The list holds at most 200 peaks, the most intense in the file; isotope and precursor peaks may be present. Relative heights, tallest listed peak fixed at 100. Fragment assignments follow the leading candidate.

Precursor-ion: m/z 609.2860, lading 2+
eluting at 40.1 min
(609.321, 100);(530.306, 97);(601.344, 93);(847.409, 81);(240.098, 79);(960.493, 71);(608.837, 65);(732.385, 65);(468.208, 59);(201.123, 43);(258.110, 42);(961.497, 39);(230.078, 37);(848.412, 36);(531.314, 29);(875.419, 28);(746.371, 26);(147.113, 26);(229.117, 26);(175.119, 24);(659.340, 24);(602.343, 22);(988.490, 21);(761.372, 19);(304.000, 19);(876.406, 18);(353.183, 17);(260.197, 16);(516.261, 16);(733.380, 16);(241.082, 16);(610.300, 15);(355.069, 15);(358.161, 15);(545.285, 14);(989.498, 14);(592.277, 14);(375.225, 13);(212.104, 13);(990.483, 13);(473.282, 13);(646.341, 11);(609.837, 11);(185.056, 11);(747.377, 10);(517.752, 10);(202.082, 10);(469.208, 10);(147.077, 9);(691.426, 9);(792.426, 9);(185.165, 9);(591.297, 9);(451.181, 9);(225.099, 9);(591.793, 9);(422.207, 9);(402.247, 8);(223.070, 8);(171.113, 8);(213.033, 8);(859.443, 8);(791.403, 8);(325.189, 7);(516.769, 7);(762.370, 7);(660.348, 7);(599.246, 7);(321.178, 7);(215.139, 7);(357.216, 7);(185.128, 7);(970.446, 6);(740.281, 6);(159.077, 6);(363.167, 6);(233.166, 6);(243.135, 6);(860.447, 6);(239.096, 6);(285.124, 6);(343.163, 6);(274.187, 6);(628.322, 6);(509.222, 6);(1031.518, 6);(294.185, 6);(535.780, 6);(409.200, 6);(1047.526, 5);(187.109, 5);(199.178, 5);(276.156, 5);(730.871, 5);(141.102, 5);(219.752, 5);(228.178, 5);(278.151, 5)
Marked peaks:
- y1, 147.113
- a2, 202.082
- b2, 230.078
- y2, 260.197
- b3, 343.163
- y3-H2O, 357.216
- y3, 375.225
- y6-H2O, 628.322
- y6, 646.341
- y7, 761.372
- y7 isotope, 762.370
- y8, 875.419
- y9, 988.490
- y9 isotope, 989.498
Interpretation: DNLNDDGVDLK
Conf.: highly likely, 90%
Modified residues: none
Molecular formula: C49H80N14O22
Monoisotopic mass: 1216.5572 Da
Error: +0.2 ppm
Intensity explained: 12%
Backbone bonds with an ion: 7 of 10
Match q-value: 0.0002
Protein: Tyrosine-protein kinase (Lyn, D4QGC1)
Residues: 10-20
Species: Bos taurus
Neutral mass: 1216.557 Da
Residues whose order the peaks leave open: D1-N2, D6-V8
Further peaks fit a co-eluting peptide: EQLDMAGAQVR [z=2] - y1 175.119, b2 258.110, y2 274.187, y3 402.247, y4 473.282, y5 530.306, y6 601.344, y7 732.385, y8 847.409, y9 960.493

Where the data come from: Organism of origin: Bos taurus. The sample: material: testes parenchyma. The enzyme used for digestion was trypsin. Instrument: Q Exactive; fragmentation: HCD.